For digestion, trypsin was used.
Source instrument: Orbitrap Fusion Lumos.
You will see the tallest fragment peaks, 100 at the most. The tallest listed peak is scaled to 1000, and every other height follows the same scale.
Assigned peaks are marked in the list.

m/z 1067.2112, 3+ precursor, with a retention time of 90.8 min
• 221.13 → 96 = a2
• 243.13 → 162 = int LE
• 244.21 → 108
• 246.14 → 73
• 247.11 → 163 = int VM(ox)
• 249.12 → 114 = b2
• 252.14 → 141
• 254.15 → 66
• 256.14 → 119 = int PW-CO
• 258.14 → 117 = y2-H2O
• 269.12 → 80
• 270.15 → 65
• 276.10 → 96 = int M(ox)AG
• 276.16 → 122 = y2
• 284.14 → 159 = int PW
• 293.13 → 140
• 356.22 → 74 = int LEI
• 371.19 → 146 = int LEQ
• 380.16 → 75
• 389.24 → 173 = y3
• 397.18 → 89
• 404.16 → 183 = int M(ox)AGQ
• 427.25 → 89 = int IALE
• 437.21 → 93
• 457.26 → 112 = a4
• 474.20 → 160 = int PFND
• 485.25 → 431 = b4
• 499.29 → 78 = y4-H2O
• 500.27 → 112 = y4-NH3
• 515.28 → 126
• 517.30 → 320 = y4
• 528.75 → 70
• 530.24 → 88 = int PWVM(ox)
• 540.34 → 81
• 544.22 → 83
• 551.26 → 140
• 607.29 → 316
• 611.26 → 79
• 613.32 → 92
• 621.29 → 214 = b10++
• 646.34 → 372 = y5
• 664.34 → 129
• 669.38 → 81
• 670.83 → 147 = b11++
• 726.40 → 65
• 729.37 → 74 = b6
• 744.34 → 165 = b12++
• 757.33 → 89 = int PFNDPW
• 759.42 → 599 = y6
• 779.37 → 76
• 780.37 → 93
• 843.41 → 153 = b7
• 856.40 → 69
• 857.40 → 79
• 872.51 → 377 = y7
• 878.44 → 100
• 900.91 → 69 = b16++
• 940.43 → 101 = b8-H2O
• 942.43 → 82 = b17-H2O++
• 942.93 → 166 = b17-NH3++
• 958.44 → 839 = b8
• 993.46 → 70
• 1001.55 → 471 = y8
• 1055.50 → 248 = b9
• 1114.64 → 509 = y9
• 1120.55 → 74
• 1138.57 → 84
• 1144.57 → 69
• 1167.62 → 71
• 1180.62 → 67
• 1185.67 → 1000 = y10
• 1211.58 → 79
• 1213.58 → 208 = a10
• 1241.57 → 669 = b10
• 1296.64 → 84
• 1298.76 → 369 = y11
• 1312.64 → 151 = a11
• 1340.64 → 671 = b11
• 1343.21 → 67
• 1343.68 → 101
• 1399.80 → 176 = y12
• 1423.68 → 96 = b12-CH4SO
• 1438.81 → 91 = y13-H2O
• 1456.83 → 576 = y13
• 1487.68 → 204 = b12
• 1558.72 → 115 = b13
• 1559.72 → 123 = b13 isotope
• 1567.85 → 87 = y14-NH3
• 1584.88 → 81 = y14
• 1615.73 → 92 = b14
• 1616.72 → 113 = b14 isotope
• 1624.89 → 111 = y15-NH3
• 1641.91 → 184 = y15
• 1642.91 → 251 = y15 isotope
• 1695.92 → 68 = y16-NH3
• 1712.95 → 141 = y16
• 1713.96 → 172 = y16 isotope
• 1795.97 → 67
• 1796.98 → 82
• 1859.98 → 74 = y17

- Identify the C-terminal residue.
  Lysine [K].

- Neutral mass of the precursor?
  Multiplying (m/z − 1.00728) by 3 gives a neutral mass of 3198.612 Da.

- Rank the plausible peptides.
  TFVHPFNDPWVM(ox)AGQGTIALEILEQLEK
Confidence in the match: 99%

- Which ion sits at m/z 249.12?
  mz=249.12; ion=b2; description=the first 2 residues (TF), charge 1+

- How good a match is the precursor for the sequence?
  The mass error is +1.8 ppm, as the calculated m/z is 1067.2093.

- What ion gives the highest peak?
  The m/z 1185.67 peak is y10, meaning the last 10 residues (ALEILEQLEK), charge 1+.

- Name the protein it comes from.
  Threonine dehydratase, putative (EHI_126080, C4LVZ3), residues 167 to 194; it is shared, with other genes numbering 2.